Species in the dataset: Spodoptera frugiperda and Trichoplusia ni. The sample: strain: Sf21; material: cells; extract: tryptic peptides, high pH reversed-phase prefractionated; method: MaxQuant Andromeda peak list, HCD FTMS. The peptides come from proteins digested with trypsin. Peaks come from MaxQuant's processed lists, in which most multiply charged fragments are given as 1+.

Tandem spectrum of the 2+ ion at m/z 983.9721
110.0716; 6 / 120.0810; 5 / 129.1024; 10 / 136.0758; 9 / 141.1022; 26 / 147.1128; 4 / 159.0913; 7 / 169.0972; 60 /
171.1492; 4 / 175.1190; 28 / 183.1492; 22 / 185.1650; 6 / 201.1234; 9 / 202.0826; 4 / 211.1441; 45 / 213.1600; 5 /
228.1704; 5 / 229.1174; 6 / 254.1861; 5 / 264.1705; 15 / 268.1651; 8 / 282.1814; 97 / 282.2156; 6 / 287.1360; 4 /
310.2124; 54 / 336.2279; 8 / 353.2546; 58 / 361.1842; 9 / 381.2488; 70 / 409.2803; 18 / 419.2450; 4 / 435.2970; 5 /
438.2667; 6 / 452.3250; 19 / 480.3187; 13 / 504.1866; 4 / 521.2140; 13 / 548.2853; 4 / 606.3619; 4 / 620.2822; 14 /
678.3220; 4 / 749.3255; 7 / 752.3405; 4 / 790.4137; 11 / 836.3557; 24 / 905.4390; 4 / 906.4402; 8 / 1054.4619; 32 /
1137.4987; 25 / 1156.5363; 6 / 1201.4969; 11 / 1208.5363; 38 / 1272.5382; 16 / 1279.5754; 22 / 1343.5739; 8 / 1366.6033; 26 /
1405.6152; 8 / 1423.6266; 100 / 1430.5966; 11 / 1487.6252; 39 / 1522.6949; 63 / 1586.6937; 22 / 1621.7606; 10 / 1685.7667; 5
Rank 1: APLVVGSAAM[Oxidation]AFSEVC[Carbamidomethyl]GER (99%)
PTMs: oxidation on M10 and carbamidomethylation on C16
Molecular formula: C83H135N23O28S2
Monoisotopic mass: 1965.9288 Da
Bond coverage: 15 of 18
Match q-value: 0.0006
Residues the ladder does not order: A1-P2, A11-F12, G17-E18
Labelled peaks: 120.0810 [Imm-F] | 141.1022 [a2] | 169.0972 [b2] | 175.1190 [y1] | 183.1492 [internal PL-CO] | 185.1650 [internal LV-CO] | 201.1234 [internal EV-CO] | 211.1441 [internal PL] | 213.1600 [internal LV] | 229.1174 [internal EV] | 254.1861 [a3] | 264.1705 [b3-H2O] | 282.1814 [b3] | 287.1360 [y2-NH3] | 310.2124 [internal PLV] | 353.2546 [a4] | 361.1842 [y3] | 381.2488 [b4] | 409.2803 [internal PLVV] | 452.3250 [a5] | 480.3187 [b5] | 504.1866 [y4-NH3] | 521.2140 [y4] | 606.3619 [b7-H2O] | 620.2822 [y5] | 749.3255 [y6] | 836.3557 [y7] | 1054.4619 [y9] | 1137.4987 [y10-CH4SO] | 1201.4969 [y10] | 1208.5363 [y11-CH4SO] | 1272.5382 [y11] | 1279.5754 [y12-CH4SO] | 1343.5739 [y12] | 1366.6033 [y13-CH4SO] | 1423.6266 [y14-CH4SO] | 1430.5966 [y13] | 1487.6252 [y14] | 1522.6949 [y15-CH4SO] | 1586.6937 [y15] | 1621.7606 [y16-CH4SO] | 1685.7667 [y16]